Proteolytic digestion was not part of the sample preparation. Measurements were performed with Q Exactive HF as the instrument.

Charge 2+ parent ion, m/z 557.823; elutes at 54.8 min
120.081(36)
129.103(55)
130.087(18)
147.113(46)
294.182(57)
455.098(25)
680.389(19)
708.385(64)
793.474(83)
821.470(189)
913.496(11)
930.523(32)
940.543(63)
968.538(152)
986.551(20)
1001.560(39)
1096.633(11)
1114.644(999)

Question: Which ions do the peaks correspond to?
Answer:
- 120.081: immonium F
- 129.103: y1-H2O
- 130.087: y1-NH3
- 147.113: y1
- 294.182: y2
- 680.389: a6
- 708.385: b6
- 793.474: a7
- 821.470: b7
- 913.496: y7-NH3
- 930.523: y7
- 940.543: a8
- 968.538: b8
- 1001.560: y8
- 1114.644: precursor

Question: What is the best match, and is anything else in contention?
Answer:
#1 LAYRGFIFK, probability 99%

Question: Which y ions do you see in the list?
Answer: y1, y2, y7 and y8.

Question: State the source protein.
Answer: ERI1 exoribonuclease 3 (ERI3, O43414), residues 323 to 331.